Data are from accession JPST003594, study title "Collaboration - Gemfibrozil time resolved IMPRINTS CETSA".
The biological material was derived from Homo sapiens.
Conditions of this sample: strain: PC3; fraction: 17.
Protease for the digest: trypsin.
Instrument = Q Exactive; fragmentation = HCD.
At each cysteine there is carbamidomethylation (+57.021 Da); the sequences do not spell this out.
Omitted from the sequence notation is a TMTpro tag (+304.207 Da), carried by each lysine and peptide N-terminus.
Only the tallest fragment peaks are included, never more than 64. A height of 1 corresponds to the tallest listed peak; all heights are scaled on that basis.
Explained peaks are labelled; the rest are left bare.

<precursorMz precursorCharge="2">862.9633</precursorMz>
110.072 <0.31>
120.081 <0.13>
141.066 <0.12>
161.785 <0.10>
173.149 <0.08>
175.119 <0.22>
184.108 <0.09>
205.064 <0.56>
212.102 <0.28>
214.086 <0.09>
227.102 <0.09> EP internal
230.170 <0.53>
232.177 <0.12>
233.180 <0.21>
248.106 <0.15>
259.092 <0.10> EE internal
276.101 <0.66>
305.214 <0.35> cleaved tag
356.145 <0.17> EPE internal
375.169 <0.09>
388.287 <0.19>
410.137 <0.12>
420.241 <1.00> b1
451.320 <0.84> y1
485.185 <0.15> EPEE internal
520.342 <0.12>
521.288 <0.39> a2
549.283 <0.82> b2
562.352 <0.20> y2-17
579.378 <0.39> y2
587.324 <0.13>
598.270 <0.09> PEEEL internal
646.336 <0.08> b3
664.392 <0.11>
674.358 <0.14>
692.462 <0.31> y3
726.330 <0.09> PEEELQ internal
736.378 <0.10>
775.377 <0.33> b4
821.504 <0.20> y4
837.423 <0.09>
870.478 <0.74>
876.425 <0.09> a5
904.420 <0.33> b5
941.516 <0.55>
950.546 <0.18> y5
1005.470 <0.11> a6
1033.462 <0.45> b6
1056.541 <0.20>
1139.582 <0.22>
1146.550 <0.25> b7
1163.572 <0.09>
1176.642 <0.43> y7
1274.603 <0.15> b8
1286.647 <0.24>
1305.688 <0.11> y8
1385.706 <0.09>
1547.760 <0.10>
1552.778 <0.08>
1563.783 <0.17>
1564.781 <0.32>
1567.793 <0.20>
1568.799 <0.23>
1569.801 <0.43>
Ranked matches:
* DEPEEELQK [secure]
Mods: only the fixed ones
Backbone bonds with an ion: 8 of 8
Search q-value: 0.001
Order taken from the database: none